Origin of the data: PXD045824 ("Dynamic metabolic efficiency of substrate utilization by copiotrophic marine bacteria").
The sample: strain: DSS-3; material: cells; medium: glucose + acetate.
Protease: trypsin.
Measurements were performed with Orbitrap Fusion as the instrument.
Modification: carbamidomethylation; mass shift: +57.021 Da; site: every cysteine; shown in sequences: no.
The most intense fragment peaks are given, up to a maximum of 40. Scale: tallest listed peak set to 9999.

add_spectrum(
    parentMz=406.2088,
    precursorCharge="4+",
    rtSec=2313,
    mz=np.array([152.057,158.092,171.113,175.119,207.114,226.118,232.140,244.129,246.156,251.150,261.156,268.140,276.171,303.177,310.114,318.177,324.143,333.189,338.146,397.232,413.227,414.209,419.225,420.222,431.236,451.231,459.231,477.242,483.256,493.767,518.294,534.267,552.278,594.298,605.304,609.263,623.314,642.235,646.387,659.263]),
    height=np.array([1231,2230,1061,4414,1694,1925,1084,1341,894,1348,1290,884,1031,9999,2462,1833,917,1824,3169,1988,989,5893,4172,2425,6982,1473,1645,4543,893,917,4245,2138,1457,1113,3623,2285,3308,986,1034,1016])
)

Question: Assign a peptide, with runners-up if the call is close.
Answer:
1) AVKDENGDFKVTGNK: 99%

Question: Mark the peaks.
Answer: {"b_2": 171.113, "y_2-NH3": 244.129, "y_2": 261.156, "y_3": 318.177, "y_7^2": 397.232, "y_4": 419.225, "y_9^2": 483.256, "y_5": 518.294, "y_6": 646.387}
Further peaks fit a co-eluting peptide: AEHLTAYQGAR, 3+, precursor 406.21. Ions: y_1 175.119, y_2 246.156, y_3 303.177, b_3 338.146, y_4 431.236, b_4 451.231, b_5 552.278, y_5 594.298, b_6 623.314